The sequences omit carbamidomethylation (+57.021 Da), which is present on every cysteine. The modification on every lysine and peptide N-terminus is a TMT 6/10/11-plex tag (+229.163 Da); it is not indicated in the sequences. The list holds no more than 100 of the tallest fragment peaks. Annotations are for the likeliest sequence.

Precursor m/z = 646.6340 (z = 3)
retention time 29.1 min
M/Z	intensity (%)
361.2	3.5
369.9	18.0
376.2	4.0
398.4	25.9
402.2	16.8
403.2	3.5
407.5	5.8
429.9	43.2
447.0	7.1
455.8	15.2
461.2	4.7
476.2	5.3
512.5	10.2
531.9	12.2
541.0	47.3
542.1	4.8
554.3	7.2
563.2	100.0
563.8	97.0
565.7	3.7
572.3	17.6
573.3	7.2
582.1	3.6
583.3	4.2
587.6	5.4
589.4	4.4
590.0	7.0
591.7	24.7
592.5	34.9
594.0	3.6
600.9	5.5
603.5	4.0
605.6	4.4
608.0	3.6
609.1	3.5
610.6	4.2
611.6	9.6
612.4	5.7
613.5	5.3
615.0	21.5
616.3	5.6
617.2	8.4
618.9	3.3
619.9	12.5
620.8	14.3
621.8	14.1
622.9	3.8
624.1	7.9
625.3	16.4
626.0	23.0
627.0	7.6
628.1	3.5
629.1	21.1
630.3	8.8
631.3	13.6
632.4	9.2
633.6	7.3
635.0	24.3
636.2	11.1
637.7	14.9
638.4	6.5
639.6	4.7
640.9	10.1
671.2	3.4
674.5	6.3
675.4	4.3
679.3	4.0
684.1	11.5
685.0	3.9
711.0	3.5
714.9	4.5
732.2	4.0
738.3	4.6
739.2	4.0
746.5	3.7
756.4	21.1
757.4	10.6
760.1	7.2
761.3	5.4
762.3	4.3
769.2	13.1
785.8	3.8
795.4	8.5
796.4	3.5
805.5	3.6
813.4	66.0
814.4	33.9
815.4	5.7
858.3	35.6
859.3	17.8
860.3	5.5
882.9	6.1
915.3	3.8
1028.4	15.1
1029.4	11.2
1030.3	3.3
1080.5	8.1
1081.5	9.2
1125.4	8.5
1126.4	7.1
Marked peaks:
361.2  y3
476.2  y4
858.3  y8
429.9  y8^2
915.3  y9
1028.4  y10
1125.4  y11
563.2  y11^2
591.7  y12^2
684.1  y14^2
402.2  b2
572.3  b4
756.4  b6
813.4  b7
512.5  b9^2
1080.5  b10
541.0  b10^2
795.4  b7-H2O
531.9  b10-H2O^2
640.9  precursor-H2O^3
403.2  b2 isotope
573.3  b4 isotope
757.4  b6 isotope
796.4  b7-H2O isotope
814.4  b7 isotope
859.3  y8 isotope
1029.4  y10 isotope
1126.4  y11 isotope
Proposed peptides:
#1 GDP(ox)GPSGPP(ox)GPP(ox)GDDGER	0.70
Precursor neutral mass: 1936.880 Da

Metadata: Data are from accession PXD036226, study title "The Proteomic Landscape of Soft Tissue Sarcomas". The sample was obtained from Homo sapiens. Proteomic profiling of formalin-fixed paraffin-embedded tumour specimens from 321 soft tissue sarcoma patients across 11 histological subtypes, to find molecular subgroups and prognostic signatures. Samples were multiplexed with TMT 11-plex alongside a pooled reference channel and fractionated, so each run holds a mix of patients. Conditions of this sample: material: formalin-fixed paraffin-embedded tumour tissue; clinical group: soft tissue sarcoma; mixed: 10 sarcoma patient samples plus pooled reference; fraction: high-pH fraction 05. The peptides come from proteins digested with trypsin. Which instrument and fragmentation? Orbitrap Fusion Lumos and CID. Fragment masses are of low resolution, good to about 0.5 m/z.